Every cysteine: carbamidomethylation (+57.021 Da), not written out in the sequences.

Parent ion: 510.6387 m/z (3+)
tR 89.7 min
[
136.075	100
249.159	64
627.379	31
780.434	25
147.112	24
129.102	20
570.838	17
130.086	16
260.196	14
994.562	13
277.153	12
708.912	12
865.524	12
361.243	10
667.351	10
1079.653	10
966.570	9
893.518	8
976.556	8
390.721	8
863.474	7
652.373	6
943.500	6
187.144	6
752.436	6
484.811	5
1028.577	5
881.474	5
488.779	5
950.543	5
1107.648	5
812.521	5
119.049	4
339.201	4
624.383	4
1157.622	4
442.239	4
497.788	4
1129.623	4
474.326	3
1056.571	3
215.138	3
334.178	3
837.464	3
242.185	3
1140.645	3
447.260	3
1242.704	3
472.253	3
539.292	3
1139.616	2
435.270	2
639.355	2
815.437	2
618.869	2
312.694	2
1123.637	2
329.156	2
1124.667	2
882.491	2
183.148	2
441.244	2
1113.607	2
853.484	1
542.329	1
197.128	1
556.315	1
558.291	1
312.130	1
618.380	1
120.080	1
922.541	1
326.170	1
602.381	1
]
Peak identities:
147.112,y1 +K
260.196,y2 +L
361.243,y3 +T
474.326,y4 +I
602.381,y5 +Q
812.521,y7 +PI
484.811,y8^2+ +R
542.329,y9^2+ +D
570.838,y10^2+ +G
627.379,y11^2+ +L
708.912,y12^2+ +Y
277.153,b2 +LY
447.260,b4 +LG
815.437,b7 +DRP
1056.571,b9 +IQ
129.102,y1-H2O
130.086,y1-NH3
242.185,y2-H2O
1123.637,y10-NH3
618.380,y11-H2O^2+
618.869,y11-NH3^2+
249.159,a2
1028.577,a9
187.144,IT-CO internal
197.128,IT-H2O internal
215.138,IT internal
329.156,GDR internal
339.201,PIQ internal
442.239,LGDR internal
136.075,immonium Y
Possible peptides:
1) LYLGDRPIQITLK (confidence 0.99)
Formula: C71H120N18O19; Precursor mass error: -2.2 ppm; Intensity explained: 64%; Backbone bonds with an ion: 12 of 12; Protein: TraB domain-containing protein (MEDL_27325, A0A8S3RWN0); Position in protein: 189-201; Measured neutral mass: 1528.894 Da; Order not shown by the fragments: none

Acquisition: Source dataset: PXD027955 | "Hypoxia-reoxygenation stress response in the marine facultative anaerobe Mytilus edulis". Sample from Mytilus edulis. The study tests how isolated mitochondria of the blue mussel respond to acute hypoxia-reoxygenation stress (10 min anoxia then 15 min reoxygenation) compared with normoxic controls. Enriched mitochondrial phosphoproteins were analysed by label-free LC-MS/MS in five biological replicates per condition. Sample details: material: digestive gland mitochondria; extract: phosphoprotein enrichment; treatment: normoxic control. The proteins underwent trypsin digestion. Which instrument? Q Exactive.